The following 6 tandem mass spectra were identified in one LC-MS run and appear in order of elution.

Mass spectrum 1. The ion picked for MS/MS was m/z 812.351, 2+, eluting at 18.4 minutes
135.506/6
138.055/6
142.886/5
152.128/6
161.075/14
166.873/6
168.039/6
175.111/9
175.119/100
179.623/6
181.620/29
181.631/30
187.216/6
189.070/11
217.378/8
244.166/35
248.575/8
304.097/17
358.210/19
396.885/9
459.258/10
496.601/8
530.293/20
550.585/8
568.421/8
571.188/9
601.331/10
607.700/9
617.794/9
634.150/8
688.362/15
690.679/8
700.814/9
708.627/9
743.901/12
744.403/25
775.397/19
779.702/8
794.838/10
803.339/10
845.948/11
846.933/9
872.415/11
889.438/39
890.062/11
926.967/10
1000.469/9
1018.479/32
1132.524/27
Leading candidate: GMDSTNENSSAATNPK (99%)
Explained intensity: 42%
Measured neutral mass: 1622.687 Da
Order not fixed by the main ion series: G1-M2, S4-T5, P15-K16
Annotated peaks: 889.438: y9, 244.166: y2, 1018.479: y10, 1132.524: y11, 530.293: y5, 775.397: y8, 358.210: y3, 304.097: b3, 688.362: y7, 161.075: a2, 189.070: b2, 872.415: y9-NH3, 459.258: y4, 601.331: y6, 803.339: parent-H2O(2+), 1000.469: y10-H2O

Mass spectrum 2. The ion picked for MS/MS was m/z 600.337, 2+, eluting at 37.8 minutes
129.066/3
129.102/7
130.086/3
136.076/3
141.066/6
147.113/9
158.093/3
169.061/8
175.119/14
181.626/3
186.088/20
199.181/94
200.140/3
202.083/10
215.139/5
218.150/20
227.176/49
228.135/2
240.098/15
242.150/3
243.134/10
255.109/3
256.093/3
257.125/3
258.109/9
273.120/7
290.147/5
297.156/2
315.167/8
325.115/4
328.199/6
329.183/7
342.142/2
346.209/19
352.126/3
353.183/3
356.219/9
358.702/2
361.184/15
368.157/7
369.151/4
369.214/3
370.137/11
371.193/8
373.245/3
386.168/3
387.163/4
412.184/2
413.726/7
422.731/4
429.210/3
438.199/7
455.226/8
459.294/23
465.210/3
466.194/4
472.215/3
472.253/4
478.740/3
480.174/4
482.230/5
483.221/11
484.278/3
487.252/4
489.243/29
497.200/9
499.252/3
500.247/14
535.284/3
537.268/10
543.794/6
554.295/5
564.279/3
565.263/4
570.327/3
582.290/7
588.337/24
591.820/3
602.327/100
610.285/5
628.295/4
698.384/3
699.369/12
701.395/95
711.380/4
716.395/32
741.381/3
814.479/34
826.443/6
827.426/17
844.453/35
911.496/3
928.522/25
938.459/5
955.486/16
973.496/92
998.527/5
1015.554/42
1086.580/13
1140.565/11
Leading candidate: LLEQQELQAK (99%)
Explained intensity: 50%
Organism: Cricetulus griseus
Measured neutral mass: 1198.659 Da
Order not fixed by the main ion series: none
Annotated peaks: 199.181: a2, 973.496: y8, 227.176: b2, 844.453: y7, 716.395: y6, 588.337: y5, 459.294: y4, 218.150: y2, 346.209: y3, 827.426: y7-NH3, 955.486: y8-H2O, 240.098: int EQ-H2O, 1086.580: y9, 699.369: y6-NH3, 243.134: int LE, 258.109: int EQ, 147.113: y1, 356.219: b3, 371.193: int LEQ, 368.157: int EQQ-H2O, 329.183: y3-NH3, 413.726: y7-H2O(2+), 129.102: y1-H2O, 826.443: y7-H2O, 543.794: y9(2+), 328.199: y3-H2O, 215.139: int LE-CO, 422.731: y7(2+), 487.252: y8(2+), 484.278: b4, 591.820: parent-NH3(2+), 478.740: y8-NH3(2+), 698.384: y6-H2O, 130.086: y1-NH3, 386.168: int EQQ, 741.381: b6, 499.252: int LEQQ, 200.140: y2-H2O, 535.284: y9-NH3(2+), 257.125: int QQ, 353.183: int LEQ-H2O, 570.327: y5-H2O, 242.150: int LQ, 358.702: y6(2+)
Looks chimeric with: ANSNLVLQADR, charge 2, m/z 600.82; its peaks: 175.119: y1, 186.088: b2, 273.120: b3, 290.147: y2, 361.184: y3, 387.163: b4, 489.243: y4, 500.247: b5, 602.327: y5, 701.395: y6, 814.479: y7, 911.496: b9, 928.522: y8, 1015.554: y9

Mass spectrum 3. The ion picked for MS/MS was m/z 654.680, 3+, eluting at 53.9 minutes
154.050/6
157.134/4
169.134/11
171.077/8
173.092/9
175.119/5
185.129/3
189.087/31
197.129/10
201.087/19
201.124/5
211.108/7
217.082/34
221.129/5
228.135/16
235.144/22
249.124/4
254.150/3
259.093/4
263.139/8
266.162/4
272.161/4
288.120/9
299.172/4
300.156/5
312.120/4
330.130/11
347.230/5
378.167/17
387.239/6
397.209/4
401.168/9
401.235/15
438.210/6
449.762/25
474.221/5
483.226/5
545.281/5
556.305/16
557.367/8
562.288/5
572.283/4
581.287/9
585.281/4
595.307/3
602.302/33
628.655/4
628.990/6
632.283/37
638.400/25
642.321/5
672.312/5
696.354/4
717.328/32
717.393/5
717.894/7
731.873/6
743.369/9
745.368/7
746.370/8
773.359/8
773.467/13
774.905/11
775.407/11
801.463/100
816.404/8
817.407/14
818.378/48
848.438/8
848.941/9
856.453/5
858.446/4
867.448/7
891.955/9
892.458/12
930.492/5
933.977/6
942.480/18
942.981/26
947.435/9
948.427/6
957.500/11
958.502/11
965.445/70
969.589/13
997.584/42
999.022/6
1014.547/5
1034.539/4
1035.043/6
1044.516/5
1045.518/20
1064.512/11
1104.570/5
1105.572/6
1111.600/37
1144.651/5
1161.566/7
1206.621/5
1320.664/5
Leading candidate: VTRPLAYPVFTDGNQQR (99%)
Explained intensity: 42%
Measured neutral mass: 1961.018 Da
Order not fixed by the main ion series: V1-T2, R3-A6, N14-Q16
Annotated peaks: 801.463: b7, 965.445: y8, 818.378: y7, 997.584: b9, 602.302: y5, 717.328: y6, 449.762: b8(2+), 638.400: b6, 401.235: b7(2+), 969.589: a9, 773.467: a7, 1064.512: y9, 581.287: y10(2+), 947.435: y8-H2O, 746.370: y13-NH3(2+), 1161.566: y10, 948.427: y8-NH3, 474.221: y8-H2O(2+), 1144.651: b10, 545.281: y4, 483.226: y8(2+), 175.119: y1, 201.124: b2, 572.283: y10-H2O(2+), 585.281: y5-NH3
Looks chimeric with: VQASLAANTFTITGHAETK, charge 3, m/z 654.01; its peaks: 228.135: b2, 299.172: b3, 642.321: y6, 743.369: y7, 856.453: b9, 957.500: y9, 1104.570: b11

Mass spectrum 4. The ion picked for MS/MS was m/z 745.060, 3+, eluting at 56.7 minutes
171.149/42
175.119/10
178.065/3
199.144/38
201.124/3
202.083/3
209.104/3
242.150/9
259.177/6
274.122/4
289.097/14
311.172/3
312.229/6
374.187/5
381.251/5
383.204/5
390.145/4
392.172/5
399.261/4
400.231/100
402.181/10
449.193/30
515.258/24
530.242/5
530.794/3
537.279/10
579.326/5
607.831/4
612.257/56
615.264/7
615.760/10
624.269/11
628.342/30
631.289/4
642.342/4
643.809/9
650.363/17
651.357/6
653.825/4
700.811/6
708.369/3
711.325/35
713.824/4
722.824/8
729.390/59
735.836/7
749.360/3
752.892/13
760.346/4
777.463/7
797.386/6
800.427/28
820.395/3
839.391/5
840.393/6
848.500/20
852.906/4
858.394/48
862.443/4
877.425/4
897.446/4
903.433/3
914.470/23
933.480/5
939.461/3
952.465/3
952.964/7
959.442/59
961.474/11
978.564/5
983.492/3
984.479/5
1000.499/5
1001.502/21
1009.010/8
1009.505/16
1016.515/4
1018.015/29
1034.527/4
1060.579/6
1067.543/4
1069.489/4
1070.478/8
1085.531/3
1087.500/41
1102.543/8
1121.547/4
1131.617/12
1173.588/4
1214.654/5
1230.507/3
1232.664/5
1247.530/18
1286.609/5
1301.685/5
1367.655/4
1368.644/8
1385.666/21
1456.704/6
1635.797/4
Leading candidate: VVLSLQHAPDATSNATLDPQR (99%)
Explained intensity: 54%
Measured neutral mass: 2232.158 Da
Order not fixed by the main ion series: L5-Q6, P9-D10, P19-Q20
Annotated peaks: 400.231: y3, 729.390: y6, 171.149: a2, 199.144: b2, 628.342: y5, 1018.015: y19(2+), 800.427: y7, 515.258: y4, 914.470: y8, 1385.666: y13, 1001.502: y9, 848.500: b8, 1009.505: y19-NH3(2+), 752.892: b15(2+), 1131.617: b11, 961.474: y18(2+), 175.119: y1, 242.150: int LQ, 1102.543: y10, 1009.010: y19-H2O(2+), 1368.644: y13-NH3, 952.964: y18-NH3(2+), 777.463: b7, 312.229: b3, 1456.704: y14, 797.386: y15(2+), 1060.579: b10, 1214.654: b12-H2O, 1232.664: b12, 381.251: b4-H2O, 984.479: y9-NH3, 1301.685: b13-H2O, 383.204: y3-NH3, 399.261: b4, 852.906: y16-NH3(2+), 607.831: b12-H2O(2+), 1067.543: y20(2+), 1367.655: y13-H2O, 1173.588: y11, 897.446: y8-NH3, 1085.531: y10-NH3, 952.465: y18-H2O(2+), 201.124: int LS, 202.083: int SN, 209.104: int HA, 708.369: b14-H2O(2+), 530.794: b10(2+), 983.492: y9-H2O

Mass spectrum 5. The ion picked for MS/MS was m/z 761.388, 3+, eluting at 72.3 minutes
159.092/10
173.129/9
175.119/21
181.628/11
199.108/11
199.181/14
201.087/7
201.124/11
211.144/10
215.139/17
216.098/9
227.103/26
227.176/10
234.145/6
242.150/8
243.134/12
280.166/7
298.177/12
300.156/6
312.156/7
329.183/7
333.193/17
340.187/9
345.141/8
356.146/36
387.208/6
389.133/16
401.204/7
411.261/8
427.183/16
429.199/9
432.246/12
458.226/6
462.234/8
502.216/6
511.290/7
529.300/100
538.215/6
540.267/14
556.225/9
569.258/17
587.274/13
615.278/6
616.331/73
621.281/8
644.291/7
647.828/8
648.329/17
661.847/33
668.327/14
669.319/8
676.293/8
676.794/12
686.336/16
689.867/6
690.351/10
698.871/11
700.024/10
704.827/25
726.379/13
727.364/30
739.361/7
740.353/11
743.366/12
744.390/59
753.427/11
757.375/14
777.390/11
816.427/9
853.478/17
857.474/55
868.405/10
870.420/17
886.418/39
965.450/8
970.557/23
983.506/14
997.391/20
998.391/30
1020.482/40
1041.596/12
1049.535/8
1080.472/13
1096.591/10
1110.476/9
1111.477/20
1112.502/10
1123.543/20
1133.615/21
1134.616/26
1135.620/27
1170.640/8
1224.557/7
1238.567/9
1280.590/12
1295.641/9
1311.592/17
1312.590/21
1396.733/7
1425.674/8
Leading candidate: ELSQEVAEPEEALIQSPPTSK (99%)
Explained intensity: 54%
Measured neutral mass: 2281.142 Da
Order not fixed by the main ion series: E1-L2, S3-Q4, P9-E10, P18-T19, S20-K21
Annotated peaks: 529.300: y5, 616.331: y6, 744.390: y7, 857.474: y8, 886.418: b8, 356.146: int EPE, 727.364: y7-NH3, 227.103: int EP, 970.557: y9, 1312.590: b12, 215.139: a2, 569.258: b5-H2O, 427.183: int AEPE, 686.336: b6, 540.267: int PEEAL, 668.327: b6-H2O, 199.181: int LI-CO, 757.375: b7, 726.379: y7-H2O, 587.274: b5, 432.246: y4, 243.134: b2, 1041.596: y10, 740.353: b7-NH3, 698.871: y13(2+), 199.108: int PT, 690.351: y13-NH3(2+), 868.405: b8-H2O, 227.176: int LI, 216.098: int SQ, 429.199: int EVAE, 1170.640: y11, 345.141: int SQE, 965.450: b9-H2O, 242.150: int IQ, 1425.674: b13, 739.361: b7-H2O, 201.087: int AE, 312.156: b3-H2O, 511.290: y5-H2O, 329.183: int LSQ, 1396.733: y13, 458.226: b4, 234.145: y2, 300.156: y6-NH3(2+), 689.867: y13-H2O(2+)
Looks chimeric with: LSPELLTTGSFETK, charge 2, m/z 761.91; its peaks: 201.124: b2, 298.177: b3, 870.420: y8, 983.506: y9, 1096.591: y10

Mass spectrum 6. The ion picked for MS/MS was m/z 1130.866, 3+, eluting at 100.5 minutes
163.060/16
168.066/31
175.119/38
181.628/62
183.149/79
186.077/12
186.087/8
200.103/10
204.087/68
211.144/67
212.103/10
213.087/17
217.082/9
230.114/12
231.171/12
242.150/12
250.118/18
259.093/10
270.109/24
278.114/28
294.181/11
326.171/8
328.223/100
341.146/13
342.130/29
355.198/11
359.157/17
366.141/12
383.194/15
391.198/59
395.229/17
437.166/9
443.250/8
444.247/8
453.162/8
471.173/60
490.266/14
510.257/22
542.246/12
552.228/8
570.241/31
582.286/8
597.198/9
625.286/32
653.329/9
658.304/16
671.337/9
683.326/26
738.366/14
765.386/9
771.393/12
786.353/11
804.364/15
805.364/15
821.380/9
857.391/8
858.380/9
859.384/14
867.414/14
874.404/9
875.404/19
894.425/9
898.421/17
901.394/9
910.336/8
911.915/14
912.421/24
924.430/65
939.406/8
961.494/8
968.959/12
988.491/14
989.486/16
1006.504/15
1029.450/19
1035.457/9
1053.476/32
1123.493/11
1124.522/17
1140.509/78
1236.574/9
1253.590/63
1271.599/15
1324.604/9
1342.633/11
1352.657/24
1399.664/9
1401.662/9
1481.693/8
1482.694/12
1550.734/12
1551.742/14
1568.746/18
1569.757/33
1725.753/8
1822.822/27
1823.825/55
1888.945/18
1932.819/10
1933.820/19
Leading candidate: GAATQELDDQIQANLPDEEVLSEGEIDDTFK (99%)
Explained intensity: 43%
Measured neutral mass: 3389.576 Da
Order not fixed by the main ion series: G1-A3, T4-L7, I11-L15, D17-E18, F30-K31
Annotated peaks: 1140.509: y10, 924.430: y8, 1253.590: y11, 471.173: int PDEE, 1823.825: y16+i, 1569.757: b15+i, 625.286: y5, 1053.476: y9, 570.241: int PDEEV, 342.130: int PDE, 1822.822: y16, 683.326: int PDEEVL, 912.421: y16(2+)+i, 1352.657: y12, 510.257: y4, 1029.450: b10, 1568.746: b15, 1124.522: b11-H2O, 395.229: y3, 359.157: int TQE, 911.915: y16(2+), 867.414: y7, 1551.742: b15-NH3, 738.366: y6, 341.146: int TQE-H2O, 1550.734: b15-H2O, 1482.694: y13+i, 786.353: b8, 294.181: y2, 200.103: b3, 671.337: b7, 901.394: b9, 1236.574: y11-NH3, 1324.604: b13-NH3, 1035.457: y9-H2O, 653.329: b7-H2O, 326.171: int LPD, 1481.693: y13, 1725.753: y15

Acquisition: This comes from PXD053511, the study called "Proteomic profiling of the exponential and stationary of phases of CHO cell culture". Sampled organism(s): Cricetulus griseus. Experimental condition: strain: CHO-K1GS (non-antibody producing); material: cell pellet; medium: CD FortiCHO with 4 mM L-glutamine; treatment: cycloheximide before harvest; dose: 100 µg/ml for 5 min; time: 96 h (exponential phase). Protein digestion was performed with trypsin. Data were collected with HCD fragmentation on Orbitrap Eclipse.